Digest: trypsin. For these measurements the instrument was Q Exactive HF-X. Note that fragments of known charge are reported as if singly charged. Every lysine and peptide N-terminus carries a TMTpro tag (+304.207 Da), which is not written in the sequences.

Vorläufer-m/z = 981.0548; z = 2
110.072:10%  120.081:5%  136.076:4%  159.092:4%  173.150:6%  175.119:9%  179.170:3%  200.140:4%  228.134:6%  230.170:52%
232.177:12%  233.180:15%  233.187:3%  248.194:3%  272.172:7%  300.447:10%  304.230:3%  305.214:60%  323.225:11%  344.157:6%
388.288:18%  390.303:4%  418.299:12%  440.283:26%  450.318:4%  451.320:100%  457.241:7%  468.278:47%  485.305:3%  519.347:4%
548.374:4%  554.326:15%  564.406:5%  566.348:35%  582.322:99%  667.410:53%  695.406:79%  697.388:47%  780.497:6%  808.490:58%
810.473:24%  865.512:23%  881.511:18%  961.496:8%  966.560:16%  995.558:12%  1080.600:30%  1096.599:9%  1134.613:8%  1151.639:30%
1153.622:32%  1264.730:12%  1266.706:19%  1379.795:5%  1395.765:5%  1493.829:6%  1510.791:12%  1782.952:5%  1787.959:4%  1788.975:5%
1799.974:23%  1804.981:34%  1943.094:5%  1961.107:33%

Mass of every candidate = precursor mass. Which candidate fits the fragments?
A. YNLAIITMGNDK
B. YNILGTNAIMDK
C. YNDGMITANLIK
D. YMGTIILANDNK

B. Matched fragment ions of the b and y series: 10 for A, 22 for B, 7 for C and 4 for D.

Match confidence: near certain
Peak annotations: y1 451.320, b2 582.322, b3 695.406, whole tag 305.214, b4 808.490, a3 667.410, y3 697.388, b1 468.278, y2 566.348, prec 1961.107, y8 1153.622, b8 1151.639, b7 1080.600, a1 440.283, y4 810.473, b5 865.512, y9 1266.706, y5 881.511, b6 966.560, a2 554.326, b11 1510.791, y6 995.558, b9 1264.730, y7 1096.599, b8-17 1134.613, a4 780.497, int(NI) 228.134, int(GTNA) 344.157, y11 1493.829, y10 1379.795, b10 1395.765, immonium Y 136.076, int(NI-28) 200.140